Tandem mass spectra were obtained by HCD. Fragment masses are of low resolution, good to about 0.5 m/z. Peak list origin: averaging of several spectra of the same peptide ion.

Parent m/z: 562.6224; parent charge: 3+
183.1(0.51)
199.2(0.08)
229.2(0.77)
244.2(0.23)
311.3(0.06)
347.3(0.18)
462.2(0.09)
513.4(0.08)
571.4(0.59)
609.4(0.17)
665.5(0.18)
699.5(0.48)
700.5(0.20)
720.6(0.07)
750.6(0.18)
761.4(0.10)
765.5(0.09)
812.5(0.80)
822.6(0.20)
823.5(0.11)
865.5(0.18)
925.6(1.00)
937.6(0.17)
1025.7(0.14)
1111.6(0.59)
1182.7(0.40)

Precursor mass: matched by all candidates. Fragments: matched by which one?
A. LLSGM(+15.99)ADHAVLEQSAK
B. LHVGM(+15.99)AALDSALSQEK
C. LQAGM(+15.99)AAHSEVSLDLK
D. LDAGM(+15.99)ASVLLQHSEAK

The peptide is LDAGM(+15.99)ASVLLQHSEAK (D). b and y ions matched to peaks: 0 for A, 0 for B, 2 for C and 10 for D.

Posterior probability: 99%
Marked peaks: y(8) 925.6 | y(7) 812.5 | b(2) 229.2 | y(10) 1111.6 | y(5) 571.4 | y(6) 699.5 | y(11) 1182.7 | y(6) isotope 700.5 | y(12)++ 665.5 | y(3) 347.3 | b(8) 761.4 | y(14)-H2O++ 720.6